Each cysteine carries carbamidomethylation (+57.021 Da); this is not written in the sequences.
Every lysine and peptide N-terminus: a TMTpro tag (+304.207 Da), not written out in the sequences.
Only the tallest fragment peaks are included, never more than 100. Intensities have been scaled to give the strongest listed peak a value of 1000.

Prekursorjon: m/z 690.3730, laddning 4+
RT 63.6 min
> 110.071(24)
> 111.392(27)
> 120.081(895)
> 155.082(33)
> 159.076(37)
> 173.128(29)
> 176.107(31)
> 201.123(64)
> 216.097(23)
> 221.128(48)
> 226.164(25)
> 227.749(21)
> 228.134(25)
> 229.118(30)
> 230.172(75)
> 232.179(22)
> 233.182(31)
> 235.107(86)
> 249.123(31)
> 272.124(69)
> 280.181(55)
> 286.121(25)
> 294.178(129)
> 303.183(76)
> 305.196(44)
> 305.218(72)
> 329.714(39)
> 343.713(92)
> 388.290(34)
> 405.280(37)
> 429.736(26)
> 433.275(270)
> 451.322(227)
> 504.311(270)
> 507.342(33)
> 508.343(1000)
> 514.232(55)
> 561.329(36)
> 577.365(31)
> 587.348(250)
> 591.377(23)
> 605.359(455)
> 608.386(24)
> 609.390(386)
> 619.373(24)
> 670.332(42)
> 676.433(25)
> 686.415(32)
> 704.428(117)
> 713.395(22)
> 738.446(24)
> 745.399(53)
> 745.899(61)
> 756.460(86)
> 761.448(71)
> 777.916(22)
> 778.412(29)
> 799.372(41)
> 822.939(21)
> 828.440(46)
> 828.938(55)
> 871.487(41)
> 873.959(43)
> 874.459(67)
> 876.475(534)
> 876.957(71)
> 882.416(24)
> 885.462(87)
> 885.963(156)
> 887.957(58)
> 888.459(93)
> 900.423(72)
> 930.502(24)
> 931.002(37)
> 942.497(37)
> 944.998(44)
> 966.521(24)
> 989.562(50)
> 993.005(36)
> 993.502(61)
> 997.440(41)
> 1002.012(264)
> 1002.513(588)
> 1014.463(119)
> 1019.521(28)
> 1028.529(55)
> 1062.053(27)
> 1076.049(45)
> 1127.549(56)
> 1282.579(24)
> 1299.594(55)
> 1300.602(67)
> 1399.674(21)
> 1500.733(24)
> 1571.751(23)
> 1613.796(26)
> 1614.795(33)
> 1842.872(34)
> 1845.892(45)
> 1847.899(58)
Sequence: QATVGDINTERPGMLDFTGK
Match confidence: very high, 99%
Other possibilities: none
PTMs: only the fixed ones
Chemical formula: C107[13C]14H198N28[15N]4O38S
Monoisotopic mass: 2757.4617 Da
Intensity explained: 76%
Protein's organism: Homo sapiens
Observed mass: 2757.463 Da
Order not shown by the fragments: P12-M14
Identified fragments:
- 451.322: y1 +K
- 226.164: y1++
- 508.343: y2 +G
- 609.390: y3 +T
- 305.196: y3++
- 756.460: y4 +F
- 871.487: y5 +D
- 713.395: y10++
- 777.916: y11++ +E
- 828.440: y12++ +T
- 885.462: y13++ +N
- 433.275: b1 +Q
- 504.311: b2 +A
- 605.359: b3 +T
- 704.428: b4 +V
- 761.448: b5 +G
- 876.475: b6 +D
- 989.562: b7 +I
- 745.399: b11++
- 887.957: b14++ +PGM
- 1002.012: b16++ +LD
- 591.377: y3-H2O
- 738.446: y4-H2O
- 876.957: y13-NH3++
- 1019.521: y16-NH3++
- 587.348: b3-H2O
- 686.415: b4-H2O
- 993.005: b16-H2O++
- 993.502: b16-NH3++
- 405.280: a1
- 577.365: a3
- 676.433: a4
- 155.082: internal PG
- 159.076: internal TG
- 173.128: internal TV-CO
- 201.123: internal TV
- 216.097: internal NT
- 221.128: internal FT-CO
- 228.134: internal IN
- 229.118: internal DI
- 249.123: internal FT
- 272.124: internal VGD
- 286.121: internal PGM
- 514.232: internal PGMLD
- 120.081: Imm-F
- 745.899: b11++ 13C
- 778.412: y11++ 13C
- 828.938: y12++ 13C
- 885.963: y13++ 13C
- 888.459: b14++ 13C
- 1002.513: b16++ 13C

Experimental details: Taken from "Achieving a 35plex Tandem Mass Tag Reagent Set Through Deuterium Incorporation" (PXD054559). organism=Homo sapiens. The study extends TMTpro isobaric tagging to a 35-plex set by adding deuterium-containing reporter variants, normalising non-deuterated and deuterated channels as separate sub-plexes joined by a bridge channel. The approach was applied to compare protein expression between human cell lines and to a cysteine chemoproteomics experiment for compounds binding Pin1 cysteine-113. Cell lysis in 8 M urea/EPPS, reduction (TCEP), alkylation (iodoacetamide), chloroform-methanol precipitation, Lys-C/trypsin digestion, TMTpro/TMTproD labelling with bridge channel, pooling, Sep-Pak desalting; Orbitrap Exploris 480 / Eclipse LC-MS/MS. Experimental condition: material: cells. Digested with trypsin. Which fragmentation method? HCD.